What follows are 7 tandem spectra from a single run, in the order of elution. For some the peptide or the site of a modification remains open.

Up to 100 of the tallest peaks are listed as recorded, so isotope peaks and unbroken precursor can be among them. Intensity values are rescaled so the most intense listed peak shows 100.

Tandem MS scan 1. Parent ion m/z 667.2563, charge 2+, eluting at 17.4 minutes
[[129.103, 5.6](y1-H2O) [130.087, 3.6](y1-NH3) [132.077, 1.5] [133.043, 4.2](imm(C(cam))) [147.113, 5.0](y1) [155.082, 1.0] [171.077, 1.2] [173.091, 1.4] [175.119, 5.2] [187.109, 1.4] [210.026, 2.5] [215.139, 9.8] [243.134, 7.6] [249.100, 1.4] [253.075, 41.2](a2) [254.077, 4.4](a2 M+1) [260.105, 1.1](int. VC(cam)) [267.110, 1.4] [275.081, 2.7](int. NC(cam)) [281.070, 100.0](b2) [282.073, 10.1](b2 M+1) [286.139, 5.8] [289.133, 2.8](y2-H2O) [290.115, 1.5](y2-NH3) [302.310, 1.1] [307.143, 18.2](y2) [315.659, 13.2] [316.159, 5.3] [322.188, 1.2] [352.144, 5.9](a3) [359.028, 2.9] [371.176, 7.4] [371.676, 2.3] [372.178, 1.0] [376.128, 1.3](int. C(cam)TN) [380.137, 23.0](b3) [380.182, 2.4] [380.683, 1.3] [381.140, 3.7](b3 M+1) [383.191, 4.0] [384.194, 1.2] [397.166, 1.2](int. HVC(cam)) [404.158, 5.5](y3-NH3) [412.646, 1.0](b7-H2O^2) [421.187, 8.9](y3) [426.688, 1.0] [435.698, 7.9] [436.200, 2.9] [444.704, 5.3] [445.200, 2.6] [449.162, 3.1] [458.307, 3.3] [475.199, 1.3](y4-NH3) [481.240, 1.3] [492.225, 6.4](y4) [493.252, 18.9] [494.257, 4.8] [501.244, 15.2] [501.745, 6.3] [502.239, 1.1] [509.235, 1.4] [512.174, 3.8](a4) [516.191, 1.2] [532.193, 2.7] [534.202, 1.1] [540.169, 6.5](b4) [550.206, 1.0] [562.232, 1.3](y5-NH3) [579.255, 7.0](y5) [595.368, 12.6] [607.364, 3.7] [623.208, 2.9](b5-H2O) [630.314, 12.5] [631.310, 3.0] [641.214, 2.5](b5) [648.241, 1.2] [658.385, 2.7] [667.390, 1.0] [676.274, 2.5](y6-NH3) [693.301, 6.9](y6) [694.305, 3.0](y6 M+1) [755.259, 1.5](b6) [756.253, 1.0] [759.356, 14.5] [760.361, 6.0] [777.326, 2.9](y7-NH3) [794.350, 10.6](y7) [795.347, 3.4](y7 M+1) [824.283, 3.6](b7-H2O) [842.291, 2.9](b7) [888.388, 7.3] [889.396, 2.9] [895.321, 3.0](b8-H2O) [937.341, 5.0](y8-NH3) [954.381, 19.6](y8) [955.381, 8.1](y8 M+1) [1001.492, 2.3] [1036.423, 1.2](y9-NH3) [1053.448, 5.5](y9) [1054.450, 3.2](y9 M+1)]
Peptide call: C(pyrocam)HVC(cam)TNSANC(cam)K, probability 0.75

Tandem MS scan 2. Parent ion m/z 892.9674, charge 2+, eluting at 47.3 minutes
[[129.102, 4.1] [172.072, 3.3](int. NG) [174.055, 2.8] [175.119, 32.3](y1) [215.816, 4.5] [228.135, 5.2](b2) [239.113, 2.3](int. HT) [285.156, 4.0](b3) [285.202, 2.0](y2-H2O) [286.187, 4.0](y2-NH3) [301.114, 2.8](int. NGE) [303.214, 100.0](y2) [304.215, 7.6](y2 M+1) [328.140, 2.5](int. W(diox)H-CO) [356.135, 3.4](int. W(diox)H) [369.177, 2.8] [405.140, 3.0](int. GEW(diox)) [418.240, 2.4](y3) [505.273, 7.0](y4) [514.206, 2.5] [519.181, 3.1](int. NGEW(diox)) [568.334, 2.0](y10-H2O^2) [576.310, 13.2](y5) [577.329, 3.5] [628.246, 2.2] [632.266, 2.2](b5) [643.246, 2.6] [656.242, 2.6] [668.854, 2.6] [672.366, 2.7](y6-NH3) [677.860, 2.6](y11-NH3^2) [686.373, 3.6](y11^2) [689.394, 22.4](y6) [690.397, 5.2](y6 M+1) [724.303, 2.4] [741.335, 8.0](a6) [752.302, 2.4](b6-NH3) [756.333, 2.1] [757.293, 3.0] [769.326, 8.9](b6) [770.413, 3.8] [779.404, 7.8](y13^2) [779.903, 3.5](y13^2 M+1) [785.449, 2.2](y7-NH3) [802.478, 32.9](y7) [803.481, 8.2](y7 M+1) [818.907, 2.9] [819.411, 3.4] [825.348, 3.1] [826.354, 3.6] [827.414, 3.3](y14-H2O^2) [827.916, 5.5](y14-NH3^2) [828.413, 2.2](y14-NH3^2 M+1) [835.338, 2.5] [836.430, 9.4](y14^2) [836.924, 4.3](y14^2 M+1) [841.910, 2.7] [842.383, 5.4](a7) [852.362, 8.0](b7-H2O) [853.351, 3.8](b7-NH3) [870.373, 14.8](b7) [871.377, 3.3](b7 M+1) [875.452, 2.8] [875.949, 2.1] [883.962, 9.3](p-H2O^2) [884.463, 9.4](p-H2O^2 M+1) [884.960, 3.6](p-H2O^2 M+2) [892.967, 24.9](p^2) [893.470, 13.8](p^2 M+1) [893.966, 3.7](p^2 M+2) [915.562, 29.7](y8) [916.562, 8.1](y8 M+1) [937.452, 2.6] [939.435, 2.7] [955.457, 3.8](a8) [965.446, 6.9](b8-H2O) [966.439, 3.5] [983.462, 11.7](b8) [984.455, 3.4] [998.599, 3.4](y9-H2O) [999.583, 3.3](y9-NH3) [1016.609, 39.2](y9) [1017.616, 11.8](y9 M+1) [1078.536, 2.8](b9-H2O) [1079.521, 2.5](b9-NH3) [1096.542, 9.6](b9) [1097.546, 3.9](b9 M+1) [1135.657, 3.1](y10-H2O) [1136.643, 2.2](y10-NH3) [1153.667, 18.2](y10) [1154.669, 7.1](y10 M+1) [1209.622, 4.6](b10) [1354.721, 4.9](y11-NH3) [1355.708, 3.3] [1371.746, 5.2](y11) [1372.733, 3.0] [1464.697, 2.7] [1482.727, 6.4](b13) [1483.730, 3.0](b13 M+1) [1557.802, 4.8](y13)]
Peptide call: INGEW(diox)HTIILASDKR, probability 0.90
Intensity explained: 88%
Bonds covered: 14 of 14

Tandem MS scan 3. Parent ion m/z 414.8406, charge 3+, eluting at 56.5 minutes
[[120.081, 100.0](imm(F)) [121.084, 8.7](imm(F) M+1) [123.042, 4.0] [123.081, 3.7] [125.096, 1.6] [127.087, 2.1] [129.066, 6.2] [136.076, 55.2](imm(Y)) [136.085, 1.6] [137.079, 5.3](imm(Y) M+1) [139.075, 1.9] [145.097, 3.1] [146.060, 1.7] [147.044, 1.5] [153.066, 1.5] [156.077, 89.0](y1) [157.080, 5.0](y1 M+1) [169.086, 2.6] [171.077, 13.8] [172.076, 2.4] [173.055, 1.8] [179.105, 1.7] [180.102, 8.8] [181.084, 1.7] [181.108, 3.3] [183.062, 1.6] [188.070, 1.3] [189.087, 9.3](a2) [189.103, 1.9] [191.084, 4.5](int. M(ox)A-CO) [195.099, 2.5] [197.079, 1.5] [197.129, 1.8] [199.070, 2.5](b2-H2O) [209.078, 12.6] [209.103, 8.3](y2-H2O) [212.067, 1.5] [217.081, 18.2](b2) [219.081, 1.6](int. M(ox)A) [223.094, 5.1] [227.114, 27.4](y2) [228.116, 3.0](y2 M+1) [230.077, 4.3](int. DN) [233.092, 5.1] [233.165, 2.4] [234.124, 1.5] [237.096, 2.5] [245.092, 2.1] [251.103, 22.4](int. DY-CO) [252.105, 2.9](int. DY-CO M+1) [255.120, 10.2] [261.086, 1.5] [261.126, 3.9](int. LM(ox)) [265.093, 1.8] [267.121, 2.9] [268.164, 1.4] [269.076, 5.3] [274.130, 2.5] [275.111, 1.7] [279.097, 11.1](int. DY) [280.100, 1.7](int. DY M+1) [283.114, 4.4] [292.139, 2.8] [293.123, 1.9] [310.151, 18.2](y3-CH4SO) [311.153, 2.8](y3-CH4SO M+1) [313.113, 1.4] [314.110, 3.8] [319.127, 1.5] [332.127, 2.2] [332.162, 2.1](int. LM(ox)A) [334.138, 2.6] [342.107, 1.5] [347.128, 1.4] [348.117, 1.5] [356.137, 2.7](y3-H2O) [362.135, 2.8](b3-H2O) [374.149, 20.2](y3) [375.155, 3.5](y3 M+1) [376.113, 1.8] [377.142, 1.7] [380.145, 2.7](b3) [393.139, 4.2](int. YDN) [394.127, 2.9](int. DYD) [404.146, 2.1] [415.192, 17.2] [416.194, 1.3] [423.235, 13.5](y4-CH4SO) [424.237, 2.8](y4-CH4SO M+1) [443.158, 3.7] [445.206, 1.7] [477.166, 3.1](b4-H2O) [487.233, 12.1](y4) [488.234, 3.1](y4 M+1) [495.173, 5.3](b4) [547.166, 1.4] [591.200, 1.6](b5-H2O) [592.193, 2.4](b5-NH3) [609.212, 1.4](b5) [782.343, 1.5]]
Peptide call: TDYDNFLM(ox)AH, probability 0.99
Intensity explained: 72%
Bonds covered: 8 of 9

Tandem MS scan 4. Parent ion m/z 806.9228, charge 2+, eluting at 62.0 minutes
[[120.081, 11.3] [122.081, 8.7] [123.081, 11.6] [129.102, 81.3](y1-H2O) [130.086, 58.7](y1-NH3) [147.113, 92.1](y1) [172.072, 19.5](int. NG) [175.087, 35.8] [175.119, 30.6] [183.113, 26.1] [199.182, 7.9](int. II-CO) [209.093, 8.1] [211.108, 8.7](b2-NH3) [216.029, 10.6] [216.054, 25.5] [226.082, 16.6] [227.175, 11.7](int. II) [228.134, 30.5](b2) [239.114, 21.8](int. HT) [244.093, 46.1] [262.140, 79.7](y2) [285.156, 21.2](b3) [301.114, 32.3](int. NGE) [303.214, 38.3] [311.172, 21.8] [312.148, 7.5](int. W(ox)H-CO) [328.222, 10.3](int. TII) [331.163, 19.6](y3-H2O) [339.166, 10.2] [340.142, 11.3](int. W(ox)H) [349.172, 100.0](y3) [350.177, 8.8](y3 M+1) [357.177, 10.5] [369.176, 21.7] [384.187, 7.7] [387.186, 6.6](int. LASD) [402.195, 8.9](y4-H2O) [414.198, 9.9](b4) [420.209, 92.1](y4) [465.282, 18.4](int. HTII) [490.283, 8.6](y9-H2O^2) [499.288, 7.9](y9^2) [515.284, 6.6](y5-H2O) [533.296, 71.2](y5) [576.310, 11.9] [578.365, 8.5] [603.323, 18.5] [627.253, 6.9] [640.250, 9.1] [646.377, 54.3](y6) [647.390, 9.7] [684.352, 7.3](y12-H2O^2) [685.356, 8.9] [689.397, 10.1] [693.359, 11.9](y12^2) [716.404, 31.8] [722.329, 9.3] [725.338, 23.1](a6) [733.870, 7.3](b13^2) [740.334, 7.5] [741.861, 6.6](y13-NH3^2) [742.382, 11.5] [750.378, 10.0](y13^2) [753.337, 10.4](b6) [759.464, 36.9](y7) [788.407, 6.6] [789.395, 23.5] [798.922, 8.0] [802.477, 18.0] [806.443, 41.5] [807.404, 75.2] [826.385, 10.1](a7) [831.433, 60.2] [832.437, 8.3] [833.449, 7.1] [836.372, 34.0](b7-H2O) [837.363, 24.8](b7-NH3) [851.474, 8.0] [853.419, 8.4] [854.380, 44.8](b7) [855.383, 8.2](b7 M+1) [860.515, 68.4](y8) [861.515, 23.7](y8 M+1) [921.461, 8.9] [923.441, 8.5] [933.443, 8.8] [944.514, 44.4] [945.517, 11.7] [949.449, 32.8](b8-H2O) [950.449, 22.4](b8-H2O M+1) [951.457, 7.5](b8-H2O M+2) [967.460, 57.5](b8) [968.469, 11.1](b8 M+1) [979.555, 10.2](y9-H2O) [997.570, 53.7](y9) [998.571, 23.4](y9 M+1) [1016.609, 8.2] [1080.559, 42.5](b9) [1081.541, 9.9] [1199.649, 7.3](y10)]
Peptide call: INGEW(ox)HTIILASDK, probability 0.75

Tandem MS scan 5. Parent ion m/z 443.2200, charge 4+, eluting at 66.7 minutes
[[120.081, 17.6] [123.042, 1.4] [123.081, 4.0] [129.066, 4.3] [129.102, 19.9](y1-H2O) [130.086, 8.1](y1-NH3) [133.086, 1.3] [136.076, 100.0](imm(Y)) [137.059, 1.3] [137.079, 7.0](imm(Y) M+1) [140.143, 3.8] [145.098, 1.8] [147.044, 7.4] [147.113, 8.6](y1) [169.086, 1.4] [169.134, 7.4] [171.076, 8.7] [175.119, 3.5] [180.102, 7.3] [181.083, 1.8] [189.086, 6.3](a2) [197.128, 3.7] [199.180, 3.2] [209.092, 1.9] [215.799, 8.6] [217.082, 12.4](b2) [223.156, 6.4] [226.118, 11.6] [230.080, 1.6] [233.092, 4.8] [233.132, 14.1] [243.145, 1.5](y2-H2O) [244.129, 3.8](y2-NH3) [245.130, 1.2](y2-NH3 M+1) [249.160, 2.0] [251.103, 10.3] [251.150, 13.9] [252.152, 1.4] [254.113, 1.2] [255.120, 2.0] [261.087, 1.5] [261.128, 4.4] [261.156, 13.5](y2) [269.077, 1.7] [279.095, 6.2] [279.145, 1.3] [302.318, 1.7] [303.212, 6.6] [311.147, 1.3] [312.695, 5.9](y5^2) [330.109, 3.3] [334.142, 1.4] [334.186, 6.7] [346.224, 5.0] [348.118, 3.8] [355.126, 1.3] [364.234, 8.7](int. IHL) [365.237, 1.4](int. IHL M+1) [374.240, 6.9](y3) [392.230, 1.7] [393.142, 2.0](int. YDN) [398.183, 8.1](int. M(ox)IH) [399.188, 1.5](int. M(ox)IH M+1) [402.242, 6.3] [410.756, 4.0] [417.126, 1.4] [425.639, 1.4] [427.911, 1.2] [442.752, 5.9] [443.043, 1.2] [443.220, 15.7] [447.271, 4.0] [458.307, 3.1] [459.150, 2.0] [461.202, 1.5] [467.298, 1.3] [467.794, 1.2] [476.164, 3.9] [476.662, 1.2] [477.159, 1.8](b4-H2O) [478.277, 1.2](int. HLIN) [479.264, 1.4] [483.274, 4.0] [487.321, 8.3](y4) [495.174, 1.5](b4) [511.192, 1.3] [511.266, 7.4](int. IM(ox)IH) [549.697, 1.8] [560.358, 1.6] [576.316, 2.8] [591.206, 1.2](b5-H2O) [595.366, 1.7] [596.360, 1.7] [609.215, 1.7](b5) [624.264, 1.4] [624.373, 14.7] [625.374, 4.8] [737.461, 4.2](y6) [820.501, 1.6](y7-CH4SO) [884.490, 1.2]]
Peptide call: TDYDNYIM(ox)IHLINK with an M+1 precursor, probability 0.99
Intensity explained: 45%
Bonds covered: 9 of 13

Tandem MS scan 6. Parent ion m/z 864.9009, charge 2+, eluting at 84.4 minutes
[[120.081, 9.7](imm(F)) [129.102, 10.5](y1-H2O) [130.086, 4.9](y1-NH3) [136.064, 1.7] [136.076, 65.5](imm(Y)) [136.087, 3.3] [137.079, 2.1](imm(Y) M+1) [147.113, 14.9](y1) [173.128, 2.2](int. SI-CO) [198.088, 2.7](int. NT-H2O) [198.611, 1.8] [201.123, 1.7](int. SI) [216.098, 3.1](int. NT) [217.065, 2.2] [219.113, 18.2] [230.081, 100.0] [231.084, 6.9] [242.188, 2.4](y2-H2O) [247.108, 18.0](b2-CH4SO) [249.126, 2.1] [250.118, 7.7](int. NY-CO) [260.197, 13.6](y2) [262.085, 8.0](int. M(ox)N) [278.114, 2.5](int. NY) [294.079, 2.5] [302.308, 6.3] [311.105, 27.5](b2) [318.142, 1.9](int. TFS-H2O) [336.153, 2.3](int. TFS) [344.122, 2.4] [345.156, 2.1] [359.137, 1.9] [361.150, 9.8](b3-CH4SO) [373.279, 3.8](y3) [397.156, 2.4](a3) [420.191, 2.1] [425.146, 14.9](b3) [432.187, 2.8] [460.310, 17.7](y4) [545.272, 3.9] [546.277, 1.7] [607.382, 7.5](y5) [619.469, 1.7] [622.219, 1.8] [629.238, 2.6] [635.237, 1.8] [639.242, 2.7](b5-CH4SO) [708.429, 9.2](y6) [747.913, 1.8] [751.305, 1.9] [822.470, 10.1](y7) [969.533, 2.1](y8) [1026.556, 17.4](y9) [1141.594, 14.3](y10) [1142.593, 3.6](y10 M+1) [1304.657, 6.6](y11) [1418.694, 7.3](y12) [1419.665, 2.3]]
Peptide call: YM(ox)NYDGFNTFSILK, probability 0.99
Intensity explained: 65%
Bonds covered: 12 of 13
Protein match: Major urinary protein 3 (Mup3, P04939)
Protein's organism: Mus musculus

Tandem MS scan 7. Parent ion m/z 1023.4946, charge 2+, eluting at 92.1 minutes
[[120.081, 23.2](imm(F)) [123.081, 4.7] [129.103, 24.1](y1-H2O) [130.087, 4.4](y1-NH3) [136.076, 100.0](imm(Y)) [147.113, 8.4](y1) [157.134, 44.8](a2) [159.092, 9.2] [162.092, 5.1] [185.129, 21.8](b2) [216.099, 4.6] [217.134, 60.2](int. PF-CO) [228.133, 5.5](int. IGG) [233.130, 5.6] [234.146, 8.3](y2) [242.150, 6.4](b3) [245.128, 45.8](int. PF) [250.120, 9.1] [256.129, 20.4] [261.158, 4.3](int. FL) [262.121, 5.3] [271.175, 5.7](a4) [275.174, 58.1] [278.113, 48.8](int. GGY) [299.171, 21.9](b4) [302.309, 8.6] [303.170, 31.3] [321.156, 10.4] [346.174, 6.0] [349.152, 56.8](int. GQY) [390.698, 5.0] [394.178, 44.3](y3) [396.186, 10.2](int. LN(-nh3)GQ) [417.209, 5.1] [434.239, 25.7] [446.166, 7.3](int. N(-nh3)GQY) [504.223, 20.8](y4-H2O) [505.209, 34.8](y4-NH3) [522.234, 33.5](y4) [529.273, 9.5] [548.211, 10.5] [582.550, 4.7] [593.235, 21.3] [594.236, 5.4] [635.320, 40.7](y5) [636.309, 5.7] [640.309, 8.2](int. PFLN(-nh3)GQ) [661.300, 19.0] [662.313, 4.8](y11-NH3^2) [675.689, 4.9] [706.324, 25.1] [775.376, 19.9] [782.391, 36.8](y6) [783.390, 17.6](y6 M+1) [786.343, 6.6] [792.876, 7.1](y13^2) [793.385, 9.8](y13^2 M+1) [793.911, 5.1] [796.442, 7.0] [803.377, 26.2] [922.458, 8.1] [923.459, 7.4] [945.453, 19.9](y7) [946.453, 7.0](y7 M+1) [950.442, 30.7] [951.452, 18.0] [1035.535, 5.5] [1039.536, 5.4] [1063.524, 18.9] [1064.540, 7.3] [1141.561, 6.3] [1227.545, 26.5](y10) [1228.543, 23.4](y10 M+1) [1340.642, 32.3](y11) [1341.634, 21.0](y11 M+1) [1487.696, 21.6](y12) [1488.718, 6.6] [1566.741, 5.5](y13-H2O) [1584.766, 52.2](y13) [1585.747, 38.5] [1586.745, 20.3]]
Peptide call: AIGGYPFLN(-nh3)GQYFIQC(cam)SK, probability 0.50 or AIGGYPFLNGQ(-nh3)YFIQC(cam)SK, probability 0.20

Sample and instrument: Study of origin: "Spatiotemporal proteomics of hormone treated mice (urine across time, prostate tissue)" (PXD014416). The biological source of the sample is Mus musculus. Sample details: material: urine; treatment: untreated (before hormone pellet); time: 0 weeks. Cleavage enzyme: trypsin. Note that the data were acquired on Q Exactive with HCD fragmentation.